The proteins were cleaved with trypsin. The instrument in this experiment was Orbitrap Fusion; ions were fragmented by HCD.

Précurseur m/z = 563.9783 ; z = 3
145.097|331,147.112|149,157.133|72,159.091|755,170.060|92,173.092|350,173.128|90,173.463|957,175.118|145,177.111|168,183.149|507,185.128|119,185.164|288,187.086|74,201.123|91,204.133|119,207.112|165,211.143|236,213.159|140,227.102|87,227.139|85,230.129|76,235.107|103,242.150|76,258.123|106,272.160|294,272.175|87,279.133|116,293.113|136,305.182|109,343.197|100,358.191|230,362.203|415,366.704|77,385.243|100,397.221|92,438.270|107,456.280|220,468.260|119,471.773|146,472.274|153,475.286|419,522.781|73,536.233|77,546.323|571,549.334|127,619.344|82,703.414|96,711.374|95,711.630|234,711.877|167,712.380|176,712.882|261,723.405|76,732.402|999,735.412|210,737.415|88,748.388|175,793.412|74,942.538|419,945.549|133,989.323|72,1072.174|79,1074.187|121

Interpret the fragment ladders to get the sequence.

For the precursor at m/z 563.9783 in charge state 3+, the neutral mass is 1688.913 Da.

y series from the C-terminal end, starting value H2O + H+ (19.018):
y1 147.112: +128.094 = K
y2 204.133: +57.021 = G
y3 305.182: +101.049 = T
y4 362.203: +57.021 = G
y5 475.286: +113.083 = L/I
y6 546.323: +71.037 = A
y7 732.402: +186.079 = W
y9 942.538: +210.136 = perhaps L/I + P (order unknown)
The whole peptide (MH+) lies 747.38 above the last y ion, matching residues left unassigned

Here is the b series, read from the N-terminus and starting from a proton (1.007):
b2 173.092: +172.085 = perhaps A + T (order unknown)
b3 272.160: +99.068 = V
b4 385.243: +113.083 = L/I
b5 456.280: +71.037 = A
b6 619.344: +163.064 = Y
b7 748.388: +129.044 = E

Reading, N- to C-terminus: [gap 172.085]VLAYE[gap 210.136]WALGTGK (unresolved stretches are given as masses). I and L are not distinguished.

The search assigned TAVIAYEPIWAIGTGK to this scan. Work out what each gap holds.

172.085: TA, 172.085 by calculation
210.136: PI, 210.137 by calculation
Calculated mass 1688.914 Da; observed 1688.913 Da.

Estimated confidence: 99%
Peak labels:
- 732.402: y7
- 159.091: imm W
- 546.323: y6
- 183.149: int(PI-CO)
- 475.286: y5
- 942.538: y9
- 362.203: y4
- 173.092: b2
- 145.097: a2
- 272.160: b3
- 185.164: int(VI-CO)
- 211.143: int(PI)
- 358.191: y7-NH3²⁺
- 456.280: b5
- 748.388: b7
- 207.112: int(AY-CO)
- 472.274: y9²⁺ M+1
- 147.112: y1
- 471.773: y9²⁺
- 213.159: int(VI)
- 293.113: int(YE)
- 185.128: int(IA)
- 204.133: y2
- 468.260: int(PIWA)
- 305.182: y3
- 438.270: b5-H2O
- 258.123: int(WA)
- 235.107: int(AY)
- 385.243: b4
- 343.197: int(AIGT)
- 397.221: int(PIW)
- 227.102: int(EP)
- 619.344: b6
- 366.704: y7²⁺
- 230.129: int(WA-CO)
- 242.150: int(AIG)
- 157.133: int(IA-CO)